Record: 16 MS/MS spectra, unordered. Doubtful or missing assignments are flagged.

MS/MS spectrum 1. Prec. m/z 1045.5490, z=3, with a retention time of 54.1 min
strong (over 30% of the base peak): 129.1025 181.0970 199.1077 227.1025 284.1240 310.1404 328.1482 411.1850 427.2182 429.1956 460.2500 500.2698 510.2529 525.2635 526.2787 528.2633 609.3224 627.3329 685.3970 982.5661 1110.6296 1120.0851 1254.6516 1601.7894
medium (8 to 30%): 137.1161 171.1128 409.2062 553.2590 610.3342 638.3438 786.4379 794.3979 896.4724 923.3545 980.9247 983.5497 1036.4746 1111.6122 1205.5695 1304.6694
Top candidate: TPETVVPTAPE(cam)LQISTSTDQPVTPKPTSR, probability 0.35
Matched peaks:
b(5)-H2O	510.2529
b(5)	528.2633
y(23) 2+	1254.6516
int(PE)	227.1025
y(4)	460.2500
y(6)	685.3970
b(3)	328.1482
b(6)	627.3329
b(3)-H2O	310.1404
b(4)	429.1956
b(4)-H2O	411.1850
y(20) 2+	1120.0851
y(9)	982.5661
b(2)	199.1077
b(6)-H2O	609.3224
a(5)	500.2698
y(10)	1110.6296
y(15)	1601.7894
int(PETV)	427.2182
int(PE(cam)LQ)	525.2635
int(PE(cam))	284.1240
b(2)-H2O	181.0970
y(7)	786.4379
a(2)	171.1128
int(PTAPE(cam))	553.2590
b(9)	896.4724

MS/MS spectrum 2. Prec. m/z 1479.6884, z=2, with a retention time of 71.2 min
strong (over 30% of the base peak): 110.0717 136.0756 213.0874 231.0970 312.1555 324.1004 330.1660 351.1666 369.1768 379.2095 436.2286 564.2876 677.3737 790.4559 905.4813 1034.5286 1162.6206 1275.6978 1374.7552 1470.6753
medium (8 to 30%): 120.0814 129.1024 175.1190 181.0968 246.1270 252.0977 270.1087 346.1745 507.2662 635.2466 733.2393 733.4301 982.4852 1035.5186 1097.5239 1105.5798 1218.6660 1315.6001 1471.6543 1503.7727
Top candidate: not identified

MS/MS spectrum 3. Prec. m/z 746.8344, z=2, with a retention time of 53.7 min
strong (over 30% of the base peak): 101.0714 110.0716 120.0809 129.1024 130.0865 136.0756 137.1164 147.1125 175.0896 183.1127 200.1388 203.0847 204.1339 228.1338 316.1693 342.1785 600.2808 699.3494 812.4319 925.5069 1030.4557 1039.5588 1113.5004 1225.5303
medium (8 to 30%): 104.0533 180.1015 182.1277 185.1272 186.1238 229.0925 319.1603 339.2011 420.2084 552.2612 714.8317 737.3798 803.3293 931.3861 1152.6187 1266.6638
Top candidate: MAIM(ox)VQSPMFDGK + a sodium ion in place of a proton (+21.982 Da) (site open), probability 0.90
From protein: Poly [ADP-ribose] polymerase 1 (PARP1, P09874)
Organism: Homo sapiens
Matched peaks:
imm F	120.0809
y(2)	204.1339
b(2)	203.0847
y(1)-H2O	129.1024
y(1)	147.1125
a(2)	175.0896
imm Q	101.0714
b(11)-CH4SO	1225.5303
b(3)	316.1693
y(1)-NH3	130.0865
y(10)-CH4SO	1113.5004
y(9)	1030.4557
prec-CH4SO 2+	714.8317
y(8)	931.3861
imm M	104.0533
y(7)	803.3293
y(2)-H2O	186.1238

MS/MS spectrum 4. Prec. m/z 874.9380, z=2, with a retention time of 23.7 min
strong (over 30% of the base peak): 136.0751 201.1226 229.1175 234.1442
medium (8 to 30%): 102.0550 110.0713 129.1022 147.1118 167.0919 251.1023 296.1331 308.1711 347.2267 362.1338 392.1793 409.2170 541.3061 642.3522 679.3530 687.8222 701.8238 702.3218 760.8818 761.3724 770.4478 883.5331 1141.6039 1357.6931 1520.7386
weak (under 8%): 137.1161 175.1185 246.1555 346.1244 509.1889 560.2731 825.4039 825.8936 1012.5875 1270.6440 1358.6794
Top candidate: VEYSEEELKTH(cam)ISK, probability 0.90
Calculated monoisotopic mass: 1747.8628 Da
Matched intensity: 86%
From protein: X-ray repair cross-complementing protein 6 (XRCC6, P12956)
Organism: Homo sapiens
Matched peaks:
b(2)	229.1175
imm Y	136.0751
a(2)	201.1226
y(2)	234.1442
y(12) 2+	760.8818
y(1)-H2O	129.1022
y(5)	642.3522
y(6)	770.4478
y(11)	1357.6931
y(11) 2+	679.3530
y(7)	883.5331
y(4)	541.3061
y(9)	1141.6039
y(3)	347.2267
b(11) 2+ 13C	702.3218
b(3)	392.1793
b(11) 2+	701.8238
int(TH(cam))	296.1331
imm E	102.0550
int(YS)	251.1023
imm H	110.0713
int(TH(cam)I)	409.2170
y(1)	147.1118
int(H(cam)I)	308.1711
y(12)	1520.7386
y(8)	1012.5875
y(13) 2+	825.4039
y(10)	1270.6440
int(SEE)	346.1244
int(EYSE)	509.1889

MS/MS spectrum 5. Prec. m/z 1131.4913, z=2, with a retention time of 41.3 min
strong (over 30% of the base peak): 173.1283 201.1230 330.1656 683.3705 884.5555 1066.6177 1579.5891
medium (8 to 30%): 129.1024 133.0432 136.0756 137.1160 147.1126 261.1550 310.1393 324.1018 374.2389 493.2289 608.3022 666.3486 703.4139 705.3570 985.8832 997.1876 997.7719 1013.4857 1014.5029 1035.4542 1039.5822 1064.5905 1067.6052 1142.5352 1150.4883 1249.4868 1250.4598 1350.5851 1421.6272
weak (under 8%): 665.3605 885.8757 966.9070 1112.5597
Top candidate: SLEYC(cam)STASIDSENPPDLNK + a sodium ion in place of a proton (+21.982 Da) (site open), probability 0.90
From protein: DNA-dependent protein kinase catalytic subunit (PRKDC, P78527)
Organism: Homo sapiens
Matched peaks:
b(2)	201.1230
a(2)	173.1283
b(3)	330.1656
y(3)	374.2389
imm Y	136.0756
y(2)	261.1550
y(1)-H2O	129.1024
y(1)	147.1126
y(9)	1035.4542
imm C(cam)	133.0432
y(10)	1150.4883
int(YC(cam))	324.1018
y(5)	608.3022
b(4)	493.2289
y(6)	705.3570
y(17) 2+	966.9070

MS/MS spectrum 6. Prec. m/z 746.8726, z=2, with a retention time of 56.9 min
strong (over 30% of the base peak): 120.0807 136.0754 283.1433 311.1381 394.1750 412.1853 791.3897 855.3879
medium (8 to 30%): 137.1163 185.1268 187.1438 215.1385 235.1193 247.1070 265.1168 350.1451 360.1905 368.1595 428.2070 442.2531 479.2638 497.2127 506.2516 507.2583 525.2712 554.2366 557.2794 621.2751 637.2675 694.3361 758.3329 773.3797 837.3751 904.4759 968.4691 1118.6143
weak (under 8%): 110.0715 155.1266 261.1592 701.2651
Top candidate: FYTLIPHDFGM(ox)K(+8), probability 0.99
Calculated monoisotopic mass: 1491.7312 Da
Matched intensity: 91%
From protein: Poly [ADP-ribose] polymerase 1 (PARP1, P09874)
Organism: Homo sapiens
Matched peaks:
y(7)-CH4SO	791.3897
y(7)	855.3879
a(2)	283.1433
imm F	120.0807
b(3)-H2O	394.1750
imm Y	136.0754
b(3)	412.1853
b(2)	311.1381
b(4)-H2O	507.2583
int(TL)	215.1385
y(5)-CH4SO	557.2794
int(PHD)	350.1451
y(4)-CH4SO	442.2531
y(4)	506.2516
int(PH)	235.1193
int(TL-CO)	187.1438
y(5)	621.2751
y(8)-CH4SO	904.4759
y(6)	758.3329
y(6)-CH4SO	694.3361
int(YT)	265.1168
y(8)	968.4691
y(7)-H2O	837.3751
int(YT-H2O)	247.1070
b(4)	525.2712
int(PHDFG)	554.2366
y(1)-H2O	137.1163
int(PHDF)	497.2127
imm H	110.0715
y(1)	155.1266
int(PHDFGM(ox))	701.2651

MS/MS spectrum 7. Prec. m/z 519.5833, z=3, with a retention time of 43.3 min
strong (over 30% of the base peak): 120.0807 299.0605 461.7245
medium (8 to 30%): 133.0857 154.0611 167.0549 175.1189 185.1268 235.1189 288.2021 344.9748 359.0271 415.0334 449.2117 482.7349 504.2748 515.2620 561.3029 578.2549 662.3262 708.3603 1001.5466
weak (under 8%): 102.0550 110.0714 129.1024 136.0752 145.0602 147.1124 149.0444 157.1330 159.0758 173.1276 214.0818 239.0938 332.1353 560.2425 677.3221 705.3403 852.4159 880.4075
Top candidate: HPDVEVD(cam)GFSELR, probability 0.60 or HPDVEVDGFSE(cam)LR, probability 0.10
The doubt is over which residue is modified.
Matched peaks under the best match:
imm F	120.0807
y(4)	504.2748
y(2)	288.2021
b(5)	578.2549
y(6)	708.3603
b(4)	449.2117
y(1)	175.1189
b(2)	235.1189
imm H	110.0714
b(5)-H2O	560.2425
imm E	102.0550
b(3)-H2O	332.1353
b(6)	677.3221
y(7)	880.4075

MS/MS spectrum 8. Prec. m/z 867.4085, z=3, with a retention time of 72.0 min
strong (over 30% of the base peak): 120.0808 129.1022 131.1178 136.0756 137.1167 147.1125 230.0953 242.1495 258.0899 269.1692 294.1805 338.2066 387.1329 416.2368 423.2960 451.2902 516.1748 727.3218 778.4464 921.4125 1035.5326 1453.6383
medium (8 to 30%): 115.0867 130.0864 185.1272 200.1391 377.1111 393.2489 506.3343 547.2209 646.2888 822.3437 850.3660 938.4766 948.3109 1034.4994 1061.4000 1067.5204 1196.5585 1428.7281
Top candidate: VAD(cam)GM(ox)VFGALLPC(cam)EEC(cam)SGQLVFK, probability 0.45 or (cam)-VADGM(ox)VFGALLPC(cam)EEC(cam)SGQLVFK, probability 0.25
The doubt is over which residue is modified.
Matched peaks under the best match:
y(2)	294.1805
int(QL)	242.1495
imm F	120.0808
y(12) 2+	727.3218
int(PC(cam))	258.0899
y(1)	147.1125
y(12)	1453.6383
b(9)	921.4125
y(1)-H2O	129.1022
y(7)	778.4464
int(PC(cam)E)	387.1329
int(PC(cam)EE)	516.1748
int(PC(cam)-CO)	230.0953
y(3)	393.2489
b(10)	1034.4994
y(8)	938.4766
y(10)	1196.5585
b(5)	547.2209
int(AL)	185.1272
int(D(cam)GM(ox))	377.1111
y(1)-NH3	130.0864
b(8)	850.3660
y(9)	1067.5204
b(6)	646.2888
y(4)	506.3343

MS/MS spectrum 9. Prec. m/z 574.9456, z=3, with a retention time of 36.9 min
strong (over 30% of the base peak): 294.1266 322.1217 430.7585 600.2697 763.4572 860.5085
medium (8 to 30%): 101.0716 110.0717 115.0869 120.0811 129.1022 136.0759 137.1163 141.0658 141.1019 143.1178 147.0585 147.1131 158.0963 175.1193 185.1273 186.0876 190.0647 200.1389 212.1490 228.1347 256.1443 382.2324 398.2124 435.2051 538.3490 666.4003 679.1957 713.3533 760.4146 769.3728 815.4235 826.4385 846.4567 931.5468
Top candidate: (cam)-C(cam)SDSDGLAPPQHLIR, probability 0.50 or C(cam)SD(cam)SDGLAPPQHLIR, probability 0.10 or C(cam)SDSD(cam)GLAPPQHLIR, probability 0.10
The doubt is over which residue is modified.
Matched peaks under the best match:
y(7)	860.5085
y(7) 2+	430.7585
y(6)	763.4572
y(6) 2+	382.2324
y(1)	175.1193
b(6)	679.1957
imm Q	101.0716
a(1)	190.0647
y(4)	538.3490
y(8)	931.5468
imm H	110.0717
y(5)	666.4003

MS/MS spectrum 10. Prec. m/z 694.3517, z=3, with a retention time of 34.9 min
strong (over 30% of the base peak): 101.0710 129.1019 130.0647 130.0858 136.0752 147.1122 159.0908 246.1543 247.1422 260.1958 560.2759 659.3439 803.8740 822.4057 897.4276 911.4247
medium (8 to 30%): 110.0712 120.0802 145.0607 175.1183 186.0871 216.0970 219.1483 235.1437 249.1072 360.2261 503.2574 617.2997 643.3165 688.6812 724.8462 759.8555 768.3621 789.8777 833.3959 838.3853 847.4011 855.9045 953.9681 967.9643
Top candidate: NRE(cam)ELGFRPEYSASQLK, probability 0.10 or NREE(cam)LGFRPEYSASQLK, probability 0.10 or NREELGFRPE(cam)YSASQLK, probability 0.10
The doubt is over which residue is modified.
Matched peaks under the best match:
imm Y	136.0752
y(1)-H2O	129.1019
b(15) 2+	911.4247
y(1)	147.1122
y(1)-NH3	130.0858
y(15)-NH3 2+	897.4276
imm Q	101.0710
y(2)	260.1958
b(13) 2+	803.8740
b(14) 2+	847.4011
b(14)-H2O 2+	838.3853
imm F	120.0802
b(12) 2+	768.3621
b(10) 2+	643.3165
b(16) 2+	967.9643
b(12)-NH3 2+	759.8555
b(11) 2+	724.8462
int(SQ)	216.0970

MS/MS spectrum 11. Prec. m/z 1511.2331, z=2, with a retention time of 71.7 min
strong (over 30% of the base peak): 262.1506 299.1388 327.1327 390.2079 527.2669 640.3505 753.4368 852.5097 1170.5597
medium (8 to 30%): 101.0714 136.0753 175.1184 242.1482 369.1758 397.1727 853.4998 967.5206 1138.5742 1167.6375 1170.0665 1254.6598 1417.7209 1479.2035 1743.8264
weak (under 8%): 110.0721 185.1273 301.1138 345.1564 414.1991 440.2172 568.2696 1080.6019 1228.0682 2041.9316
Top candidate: YYIQNGIQSFM(ox)QNYSSIDVLLHQSR via the M+1 peak, probability 0.95
Calculated monoisotopic mass: 3019.4498 Da
Matched intensity: 84%
From protein: DNA-dependent protein kinase catalytic subunit (PRKDC, P78527)
Organism: Homo sapiens
Matched peaks:
y(4)	527.2669
y(5)	640.3505
y(3)	390.2079
b(2)	327.1327
y(6)	753.4368
y(7)	852.5097
y(2)	262.1506
a(2)	299.1388
y(20) 2+ 13C	1170.5597
y(1)	175.1184
y(8)	967.5206
imm Y	136.0753
y(10)	1167.6375
y(11)	1254.6598
y(20) 2+	1170.0665
imm Q	101.0714
y(12)	1417.7209
int(IQ)	242.1482
b(3)	440.2172
y(9)	1080.6019
b(4)	568.2696
imm H	110.0721

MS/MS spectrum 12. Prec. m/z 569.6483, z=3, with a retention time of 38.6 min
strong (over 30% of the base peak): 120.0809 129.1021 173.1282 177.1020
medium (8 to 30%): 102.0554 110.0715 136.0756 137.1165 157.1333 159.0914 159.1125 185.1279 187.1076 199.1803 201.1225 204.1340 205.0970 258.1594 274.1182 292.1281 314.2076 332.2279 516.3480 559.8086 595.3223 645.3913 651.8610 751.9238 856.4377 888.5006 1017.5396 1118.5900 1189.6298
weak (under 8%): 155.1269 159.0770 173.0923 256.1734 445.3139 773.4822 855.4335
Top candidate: GFSLLATEDKEALKK(cam), probability 0.55 or GFSLLATEDKEALK(cam)K, probability 0.15
The doubt is over which residue is modified.
Matched peaks under the best match:
imm F	120.0809
a(2)	177.1020
int(SL-CO)	173.1282
y(1)	204.1340
y(10) 2+	595.3223
int(SL)	201.1225
b(2)	205.0970
b(3)	292.1281
y(13) 2+	751.9238
y(1)-NH3	187.1076
y(11) 2+	651.8610
b(3)-H2O	274.1182
y(2)	332.2279
y(9) 2+	559.8086
y(10)	1189.6298
int(LA)	185.1279
imm E	102.0554
int(SLL)	314.2076
y(9)	1118.5900
y(4)	516.3480
y(5)	645.3913
y(7)	888.5006
int(LA-CO)	157.1333
y(8)	1017.5396
y(6)	773.4822
int(AT)	173.0923
y(3)	445.3139

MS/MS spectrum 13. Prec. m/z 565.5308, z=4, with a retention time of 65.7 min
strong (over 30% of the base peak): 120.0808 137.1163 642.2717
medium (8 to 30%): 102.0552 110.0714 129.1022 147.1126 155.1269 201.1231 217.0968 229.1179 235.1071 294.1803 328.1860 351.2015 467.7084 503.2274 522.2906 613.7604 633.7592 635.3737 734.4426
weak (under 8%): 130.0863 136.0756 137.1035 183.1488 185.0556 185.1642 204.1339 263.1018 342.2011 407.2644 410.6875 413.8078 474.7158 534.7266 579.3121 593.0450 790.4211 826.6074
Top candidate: NTHATTH(cam)NAYDLEVIDIFK, probability 0.30 or NTH(cam)ATTHNAYDLEVIDIFK, probability 0.25 or (cam)-NTHATTHNAYDLEVIDIFK, probability 0.15
The doubt is over which residue is modified.
Matched peaks under the best match:
imm F	120.0808
b(11) 2+	642.2717
int(DL-CO)	201.1231
b(9) 2+	503.2274
int(DL)	229.1179
y(2)	294.1803
imm E	102.0552
y(4)	522.2906
b(8) 2+	467.7084
y(5)	635.3737
y(1)-H2O	129.1022
int(AY)	235.1071
imm H	110.0714
y(6)	734.4426
y(1)	147.1126
int(VID)	328.1860
b(11)-NH3 2+	633.7592
y(3)	407.2644
imm Y	136.0756
y(3) 2+	204.1339
int(LEV)	342.2011
b(7) 2+	410.6875
y(1)-NH3	130.0863

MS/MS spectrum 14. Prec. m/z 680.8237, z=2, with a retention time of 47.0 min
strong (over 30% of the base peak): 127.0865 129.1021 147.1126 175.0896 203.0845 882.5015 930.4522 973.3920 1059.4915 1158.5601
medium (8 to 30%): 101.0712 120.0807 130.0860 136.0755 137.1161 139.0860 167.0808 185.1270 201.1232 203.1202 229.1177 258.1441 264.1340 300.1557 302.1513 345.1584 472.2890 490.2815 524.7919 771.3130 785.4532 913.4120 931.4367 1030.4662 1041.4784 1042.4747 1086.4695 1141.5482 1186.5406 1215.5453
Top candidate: AMVEYEIDLQK and a sodium ion in place of a proton (+21.982 Da), position not fixed by the fragments, probability 0.90
From protein: Poly [ADP-ribose] polymerase 1 (PARP1, P09874)
Organism: Homo sapiens
Matched peaks:
a(2)	175.0896
b(2)	203.0845
b(8)	973.3920
y(1)-H2O	129.1021
y(8)	1059.4915
y(9)	1158.5601
y(1)	147.1126
y(7)	930.4522
y(1)-NH3	130.0860
imm Y	136.0755
int(VE-CO)	201.1232
imm Q	101.0712
y(2)-NH3	258.1441
y(8)-NH3	1042.4747
int(VE)	229.1177
b(3)	302.1513
y(8)-H2O	1041.4784
b(9)	1086.4695

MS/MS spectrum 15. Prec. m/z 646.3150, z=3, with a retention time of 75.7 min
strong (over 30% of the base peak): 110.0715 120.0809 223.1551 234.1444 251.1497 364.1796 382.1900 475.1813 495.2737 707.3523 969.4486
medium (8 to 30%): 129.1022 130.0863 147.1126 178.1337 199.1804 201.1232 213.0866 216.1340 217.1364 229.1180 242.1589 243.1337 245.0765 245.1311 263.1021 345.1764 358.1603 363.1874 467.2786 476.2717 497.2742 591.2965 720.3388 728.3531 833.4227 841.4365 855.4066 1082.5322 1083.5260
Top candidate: HLMLPDFDLLEDIESK with a sodium ion in place of a proton (+21.982 Da); the site is not settled, probability 0.90
From protein: X-ray repair cross-complementing protein 5 (XRCC5, P13010)
Organism: Homo sapiens
Matched peaks:
imm F	120.0809
imm H	110.0715
b(2)	251.1497
b(4)	495.2737
a(2)	223.1551
y(2)	234.1444
b(8)	969.4486
b(6)	707.3523
b(3)-H2O	364.1796
b(3)	382.1900
int(PDFD)	475.1813
int(DIE)	358.1603
y(1)-H2O	129.1022
int(PD)	213.0866
int(DL-CO)	201.1232
y(3)-H2O	345.1764
y(1)	147.1126
int(LM-CO)	217.1364
int(DF)	263.1021
y(4)	476.2717
y(3)	363.1874
y(1)-NH3	130.0863
int(IE)	243.1337
y(5)	591.2965
y(9)	1083.5260
a(4)	467.2786
b(9)	1082.5322
int(DL)	229.1180
int(LM)	245.1311
y(2)-H2O	216.1340
y(7)	855.4066

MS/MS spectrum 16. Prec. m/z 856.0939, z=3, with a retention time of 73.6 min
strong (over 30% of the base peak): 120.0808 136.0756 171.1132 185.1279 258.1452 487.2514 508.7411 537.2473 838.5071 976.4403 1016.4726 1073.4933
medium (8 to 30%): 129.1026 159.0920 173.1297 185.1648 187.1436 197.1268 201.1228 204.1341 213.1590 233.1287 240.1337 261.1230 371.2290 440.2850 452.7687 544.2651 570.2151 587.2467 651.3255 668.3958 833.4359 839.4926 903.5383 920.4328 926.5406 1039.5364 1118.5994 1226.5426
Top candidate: LGSLVDEFKELVYPPDYNPE(cam)GK, probability 0.35
Matched peaks:
y(9) 2+	537.2473
imm Y	136.0756
y(8)	976.4403
y(9)	1073.4933
y(4)	487.2514
b(3)	258.1452
imm F	120.0808
b(2)	171.1132
int(LV-CO)	185.1648
int(PPDYN)	587.2467
int(LV)	213.1590
int(YP)	261.1230
b(3)-H2O	240.1337
int(SL-CO)	173.1297
y(2)	204.1341
b(4)	371.2290
y(1)-H2O	129.1026
int(YP-CO)	233.1287
int(SL)	201.1228

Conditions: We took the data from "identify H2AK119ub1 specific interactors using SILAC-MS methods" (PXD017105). The material is from Homo sapiens. Conditions of this sample: strain: HEK293T; material: nuclear extract pull-down; extract: mononucleosome pull-down, in-gel digest; bait: H2AK119ub1 mononucleosome and unmodified H2A mononucleosome mixed. Peptides were generated by digestion with trypsin. The measurements used Q Exactive as the mass spectrometer and HCD for fragmentation.